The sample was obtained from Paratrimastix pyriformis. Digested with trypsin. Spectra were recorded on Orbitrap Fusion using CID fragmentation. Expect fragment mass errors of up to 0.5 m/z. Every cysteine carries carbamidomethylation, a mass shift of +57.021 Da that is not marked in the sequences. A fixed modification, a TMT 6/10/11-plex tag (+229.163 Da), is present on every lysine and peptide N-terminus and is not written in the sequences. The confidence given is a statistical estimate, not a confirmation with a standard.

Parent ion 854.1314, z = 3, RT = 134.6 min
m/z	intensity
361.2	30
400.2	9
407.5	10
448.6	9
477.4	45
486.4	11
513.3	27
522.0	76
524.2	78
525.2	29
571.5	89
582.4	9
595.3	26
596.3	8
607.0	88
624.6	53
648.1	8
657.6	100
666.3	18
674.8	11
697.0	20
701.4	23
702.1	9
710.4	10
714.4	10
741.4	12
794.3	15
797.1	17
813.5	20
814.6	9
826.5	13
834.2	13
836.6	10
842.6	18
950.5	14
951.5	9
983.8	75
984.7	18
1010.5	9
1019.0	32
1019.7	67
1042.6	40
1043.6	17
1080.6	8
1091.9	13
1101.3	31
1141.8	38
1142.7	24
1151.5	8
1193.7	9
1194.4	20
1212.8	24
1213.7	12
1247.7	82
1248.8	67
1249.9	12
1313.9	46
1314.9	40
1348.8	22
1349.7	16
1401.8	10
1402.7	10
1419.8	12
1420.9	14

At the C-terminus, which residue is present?
It is arginine (R).

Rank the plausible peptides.
GLISNVTGAVATPAEVGQAAYWR
Est. probability: 99%

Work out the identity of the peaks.
y2 (361.2), b2 (400.2), b3 (513.3), y3 (524.2), y3 13C (525.2), b4-H2O (582.4), y4 (595.3), y4 13C (596.3), b11^2 (607.0), y11^2 (624.6), b12^2 (657.6), y5 (666.3), y12^2 (674.8), b13-H2O^2 (697.0), y13^2 (710.4), b5 (714.4), b14^2 (741.4), y6 (794.3), b15-H2O^2 (797.1), b6 (813.5), b6 13C (814.6), y8 (950.5), y8 13C (951.5), b19^2 (983.8), b20^2 (1019.0), b9 (1042.6), b9 13C (1043.6), b21-H2O^2 (1091.9), b10 (1141.8), b10 13C (1142.7), b22^2 (1193.7), b11 (1212.8), b11 13C (1213.7), y11 (1247.7), y11 13C (1248.8), b12 (1313.9), b12 13C (1314.9), y12 (1348.8), y12 13C (1349.7), y13 (1419.8)